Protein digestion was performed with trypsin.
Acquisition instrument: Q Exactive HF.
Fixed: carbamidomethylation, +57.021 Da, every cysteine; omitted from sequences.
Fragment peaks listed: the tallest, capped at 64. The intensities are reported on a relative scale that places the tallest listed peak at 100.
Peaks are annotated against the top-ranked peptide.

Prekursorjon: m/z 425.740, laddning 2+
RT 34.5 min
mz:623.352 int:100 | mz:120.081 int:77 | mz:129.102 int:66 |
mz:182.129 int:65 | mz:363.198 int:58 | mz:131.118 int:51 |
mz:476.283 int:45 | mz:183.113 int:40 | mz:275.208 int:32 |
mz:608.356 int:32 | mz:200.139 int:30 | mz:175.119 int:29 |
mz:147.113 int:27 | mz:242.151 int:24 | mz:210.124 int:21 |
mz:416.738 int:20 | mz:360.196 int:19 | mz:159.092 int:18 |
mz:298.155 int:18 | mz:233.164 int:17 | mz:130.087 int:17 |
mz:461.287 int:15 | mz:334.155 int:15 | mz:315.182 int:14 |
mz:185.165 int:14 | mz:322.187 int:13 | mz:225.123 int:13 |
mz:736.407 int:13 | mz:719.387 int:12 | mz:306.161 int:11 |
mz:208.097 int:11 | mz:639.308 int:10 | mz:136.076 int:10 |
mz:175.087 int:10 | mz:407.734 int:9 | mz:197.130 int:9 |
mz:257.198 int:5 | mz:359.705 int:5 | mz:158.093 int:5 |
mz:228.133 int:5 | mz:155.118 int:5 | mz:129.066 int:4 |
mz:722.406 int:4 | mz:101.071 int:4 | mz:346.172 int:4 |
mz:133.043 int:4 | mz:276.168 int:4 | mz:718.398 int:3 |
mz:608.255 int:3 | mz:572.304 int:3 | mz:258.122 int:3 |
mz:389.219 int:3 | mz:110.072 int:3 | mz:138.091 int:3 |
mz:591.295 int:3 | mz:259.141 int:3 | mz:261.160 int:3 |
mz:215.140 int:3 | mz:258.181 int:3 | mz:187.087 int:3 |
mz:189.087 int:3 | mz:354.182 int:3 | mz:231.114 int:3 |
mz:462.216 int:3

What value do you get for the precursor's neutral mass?
Take the m/z, subtract 1.00728, multiply what remains by 2, and you get 849.465 Da.

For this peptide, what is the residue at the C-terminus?
Arginine, symbol R.

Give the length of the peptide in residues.
Length: 7 residues.

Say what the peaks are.
175.119 -> y1; 276.168 -> y2; 363.198 -> y3; 476.283 -> y4; 623.352 -> y5; 228.133 -> b2; 158.093 -> y1-NH3; 259.141 -> y2-NH3; 346.172 -> y3-NH3; 210.124 -> b2-H2O; 101.071 -> a1; 200.139 -> a2; 416.738 -> prec-H2O++; 120.081 -> imm F

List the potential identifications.
QVFLSTR (85%)